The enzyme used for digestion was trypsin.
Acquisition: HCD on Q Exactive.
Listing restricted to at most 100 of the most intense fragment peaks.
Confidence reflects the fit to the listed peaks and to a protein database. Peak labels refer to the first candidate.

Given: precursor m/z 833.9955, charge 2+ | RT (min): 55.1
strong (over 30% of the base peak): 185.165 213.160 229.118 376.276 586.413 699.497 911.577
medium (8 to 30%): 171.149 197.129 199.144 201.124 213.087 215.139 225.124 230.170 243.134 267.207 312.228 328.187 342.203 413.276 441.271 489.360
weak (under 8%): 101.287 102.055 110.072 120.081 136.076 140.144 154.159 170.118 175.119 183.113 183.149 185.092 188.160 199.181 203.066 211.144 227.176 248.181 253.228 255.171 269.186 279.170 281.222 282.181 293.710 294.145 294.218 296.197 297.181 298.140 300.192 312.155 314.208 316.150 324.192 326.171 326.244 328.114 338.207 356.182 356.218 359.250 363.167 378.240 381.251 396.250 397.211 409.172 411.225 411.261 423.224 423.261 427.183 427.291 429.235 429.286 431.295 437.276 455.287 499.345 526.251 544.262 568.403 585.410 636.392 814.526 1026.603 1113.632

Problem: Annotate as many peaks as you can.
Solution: y1 +K(+229.16) = 376.276; y2 +L = 489.360; y3 +P = 586.413; y4 +L = 699.497; y5 +D = 814.526; y6 +P = 911.577; y7 +D = 1026.603; y8 +S = 1113.632; b2 +LV = 213.160; b3 +V = 312.228; b4 +E = 441.271; y1-NH3 = 359.250; y3-H2O = 568.403; b3-H2O = 294.218; b4-H2O = 423.261; a2 = 185.165; a4 = 413.276; int VV-CO = 171.149; int IS-H2O = 183.113; int LP-CO = 183.149; int DP-CO = 185.092; int VV = 199.144; int IS = 201.124; int SD = 203.066; int LP = 211.144; int DP = 213.087; int EI-CO = 215.139; int EI-H2O = 225.124; int VE = 229.118; int EI = 243.134; int ISD-H2O = 298.140; int ISD = 316.150; int VEI-H2O = 324.192; int PDL = 326.171; int DPD = 328.114; int VVE = 328.187; int VEI = 342.203; int PDLP = 423.224; int VEIS = 429.235; imm. E = 102.055; whole tag = 230.170

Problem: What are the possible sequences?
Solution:
1. LVVEISDPDLPLK(+229.16) (99%)

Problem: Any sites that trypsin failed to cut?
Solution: Missed sites: 0.

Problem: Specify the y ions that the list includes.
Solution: y1, y2, y3, y4, y5, y6, y7 and y8.